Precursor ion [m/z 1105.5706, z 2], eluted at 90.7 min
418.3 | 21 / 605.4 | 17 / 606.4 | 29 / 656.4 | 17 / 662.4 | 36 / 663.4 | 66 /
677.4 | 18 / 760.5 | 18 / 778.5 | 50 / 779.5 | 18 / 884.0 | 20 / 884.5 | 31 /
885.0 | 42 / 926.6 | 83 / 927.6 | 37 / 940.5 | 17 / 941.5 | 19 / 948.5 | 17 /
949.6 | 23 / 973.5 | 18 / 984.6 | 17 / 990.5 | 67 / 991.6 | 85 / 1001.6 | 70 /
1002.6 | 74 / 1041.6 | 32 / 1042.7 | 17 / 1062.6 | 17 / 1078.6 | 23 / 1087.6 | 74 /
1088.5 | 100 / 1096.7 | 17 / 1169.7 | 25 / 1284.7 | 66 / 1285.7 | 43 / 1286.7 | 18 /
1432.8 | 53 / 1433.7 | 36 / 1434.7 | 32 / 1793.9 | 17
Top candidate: [+304.2054]-ISTATPYMN[+0.9840]GETSTK[+304.2054] (0.90)
Chemical formula: C81[13C]14H156N22[15N]2O33S
Calculated monoisotopic mass: 2209.1398 Da
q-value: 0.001
Precursor neutral mass: 2209.127 Da
What each peak is:
926.6	y6
1284.7	b9
1432.8	y10
778.5	b5
1285.7	b9 isotope
927.6	y6 isotope
1433.7	y10 isotope
1041.6	y7
606.4	b3
1169.7	b8
418.3	b1
779.5	b5 isotope
760.5	b5-H2O
677.4	b4
1096.7	precursor-H2O 2+
1042.7	y7 isotope

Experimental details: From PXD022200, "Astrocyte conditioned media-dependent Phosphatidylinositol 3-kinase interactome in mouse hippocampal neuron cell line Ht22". The origin of the sample is Mus musculus. Recorded for this sample: strain: Ht22; material: cells; extract: PI3K p85 immunoprecipitate; mixed channels: astrocyte conditioned media x3, cell-free media x3, blocking-peptide negative control. Digestion enzyme: trypsin. Acquisition: CID on Orbitrap Fusion. MS2 resolution: low (0.5 m/z tolerance).